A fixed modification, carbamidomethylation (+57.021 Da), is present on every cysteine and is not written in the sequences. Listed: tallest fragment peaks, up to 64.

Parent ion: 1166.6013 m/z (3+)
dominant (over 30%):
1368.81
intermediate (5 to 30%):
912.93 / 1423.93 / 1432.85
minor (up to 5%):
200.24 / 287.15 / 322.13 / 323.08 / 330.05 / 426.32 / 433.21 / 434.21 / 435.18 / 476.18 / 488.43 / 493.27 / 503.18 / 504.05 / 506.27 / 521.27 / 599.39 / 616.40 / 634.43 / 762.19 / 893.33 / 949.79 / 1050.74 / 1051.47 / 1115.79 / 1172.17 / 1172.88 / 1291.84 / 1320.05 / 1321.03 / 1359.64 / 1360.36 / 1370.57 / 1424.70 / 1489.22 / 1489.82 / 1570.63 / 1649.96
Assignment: AQSAYLQPGPAALEGSGLASASSLSSLREPSLQ(+0.98)PR, 0.35
Marked peaks: 1051.47 (y21++), 1115.79 (y22++), 1291.84 (y26++), 1320.05 (y27++), 1368.81 (y28++), 912.93 (y28+++), 1432.85 (y29++), 1489.22 (y30++), 1359.64 (y28-H2O++), 1423.93 (y29-H2O++)

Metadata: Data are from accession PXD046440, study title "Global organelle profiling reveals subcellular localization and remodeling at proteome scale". Species in the dataset: Homo sapiens and Human coronavirus OC43. Digestion: trypsin. The instrument in this experiment was Orbitrap Fusion Lumos; ions were fragmented by HCD. Fragment tolerance: 0.5 m/z.